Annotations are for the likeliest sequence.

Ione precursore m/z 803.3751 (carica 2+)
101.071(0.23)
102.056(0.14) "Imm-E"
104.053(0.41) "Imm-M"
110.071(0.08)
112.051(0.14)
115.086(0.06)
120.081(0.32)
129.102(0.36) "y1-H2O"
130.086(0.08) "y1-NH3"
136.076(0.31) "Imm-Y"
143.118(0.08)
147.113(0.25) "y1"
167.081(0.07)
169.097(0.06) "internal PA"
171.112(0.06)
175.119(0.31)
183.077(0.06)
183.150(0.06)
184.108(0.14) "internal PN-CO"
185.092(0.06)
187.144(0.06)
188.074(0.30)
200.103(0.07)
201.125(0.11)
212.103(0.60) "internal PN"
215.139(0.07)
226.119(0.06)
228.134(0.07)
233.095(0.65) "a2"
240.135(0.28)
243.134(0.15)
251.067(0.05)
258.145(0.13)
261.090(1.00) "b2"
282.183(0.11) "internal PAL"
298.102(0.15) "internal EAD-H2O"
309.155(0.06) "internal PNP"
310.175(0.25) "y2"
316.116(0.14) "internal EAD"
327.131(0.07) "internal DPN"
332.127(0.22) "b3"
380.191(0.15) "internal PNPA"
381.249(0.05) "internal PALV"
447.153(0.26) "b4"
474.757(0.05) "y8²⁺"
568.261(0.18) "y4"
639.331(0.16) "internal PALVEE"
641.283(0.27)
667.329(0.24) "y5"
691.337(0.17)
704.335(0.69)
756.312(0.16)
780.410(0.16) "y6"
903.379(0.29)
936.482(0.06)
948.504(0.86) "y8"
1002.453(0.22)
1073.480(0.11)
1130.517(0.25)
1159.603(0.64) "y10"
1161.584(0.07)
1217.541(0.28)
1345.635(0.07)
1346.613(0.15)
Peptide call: MEADPNPALVEEYK (confidence 99%)
PTMs: none
Precursor error: -2.2 ppm
Matched intensity: 58%
Bond coverage: 9 of 13
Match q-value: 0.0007
Protein: Thioredoxin domain-containing protein (D9Q98_004341, A0A9D4YXF0)
Position in protein: 117-130
Organism: Chlorella vulgaris
Observed mass: 1604.736 Da
Likely interfering peptide: GSLESGAVFDSSYER [z=2] - y1 175.119, b3 258.145, y5 641.283, y6 756.312, y7 903.379, y8 1002.453, y11 1217.541

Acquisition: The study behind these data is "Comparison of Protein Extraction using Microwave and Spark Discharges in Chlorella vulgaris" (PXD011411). Sample from Chlorella vulgaris. Experimental condition: material: whole cells; treatment: spark discharge; extract: pellet; time: directly processed. The enzyme used for digestion was trypsin. Spectra from Q Exactive, fragmentation method HCD.